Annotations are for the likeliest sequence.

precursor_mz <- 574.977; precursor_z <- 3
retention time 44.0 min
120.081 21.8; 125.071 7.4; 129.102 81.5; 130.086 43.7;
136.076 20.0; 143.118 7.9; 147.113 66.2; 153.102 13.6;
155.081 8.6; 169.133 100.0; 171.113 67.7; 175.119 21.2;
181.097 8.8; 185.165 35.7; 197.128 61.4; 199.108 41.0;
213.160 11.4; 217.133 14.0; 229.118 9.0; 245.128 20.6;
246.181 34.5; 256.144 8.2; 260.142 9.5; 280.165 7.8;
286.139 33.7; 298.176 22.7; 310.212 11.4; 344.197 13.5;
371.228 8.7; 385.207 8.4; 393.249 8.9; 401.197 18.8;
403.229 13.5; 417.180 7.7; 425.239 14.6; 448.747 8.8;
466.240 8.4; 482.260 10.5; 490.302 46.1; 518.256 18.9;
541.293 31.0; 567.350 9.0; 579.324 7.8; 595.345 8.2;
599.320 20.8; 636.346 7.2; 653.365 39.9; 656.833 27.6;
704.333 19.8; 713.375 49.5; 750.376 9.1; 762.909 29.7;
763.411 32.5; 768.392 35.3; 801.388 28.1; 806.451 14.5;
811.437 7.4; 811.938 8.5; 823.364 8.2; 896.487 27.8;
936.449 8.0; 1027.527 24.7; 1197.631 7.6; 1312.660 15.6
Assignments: 129.102 = y1-H2O; 171.113 = a2; 147.113 = y1; 197.128 = y3(2+); 713.375 = y12(2+); 490.302 = y4; 130.086 = y1-NH3; 199.108 = b2; 653.365 = y5; 185.165 = internal-VI-CO; 768.392 = y6; 246.181 = y2; 286.139 = internal-IDG; 763.411 = y13(2+)+i; 541.293 = y14(3+); 762.909 = y13(2+); 896.487 = y7; 656.833 = y11(2+); 1027.527 = y8; 298.176 = b3; 120.081 = Imm-F; 599.320 = y10(2+); 245.128 = internal-PF; 136.076 = Imm-Y; 1312.660 = y11; 425.239 = internal-PVID; 217.133 = internal-PF-CO; 344.197 = internal-PFV; 213.160 = internal-VI; 310.212 = internal-PVI; 482.260 = internal-PVIDG; 260.142 = internal-MK; 750.376 = y6-H2O; 229.118 = internal-ID; 393.249 = y3; 448.747 = y7(2+); 181.097 = b2-H2O; 811.938 = y14(2+)+i; 385.207 = internal-VIDG; 595.345 = internal-PVIDGL; 280.165 = b3-H2O; 417.180 = internal-DGLM; 1197.631 = y10; 811.437 = y14(2+)
Best candidate: TPVIDGLMKDYPFVK, confident, 99%
Monoisotopic mass: 1721.9062 Da | Explained intensity: 77% | Bonds covered: 13 of 14 | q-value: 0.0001 | Protein: 2,3-bisphosphoglycerate-independent phosphoglycerate mutase (gpmI, C7GDM9) | Location: 30-44 | Organism: Roseburia intestinalis | Stretches of unproven order: G6-L7

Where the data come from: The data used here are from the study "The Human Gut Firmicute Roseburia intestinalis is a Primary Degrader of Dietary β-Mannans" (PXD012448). The sample analysed here came from Roseburia intestinalis L1-82. Protease: trypsin. Run on Q Exactive, fragmented with HCD.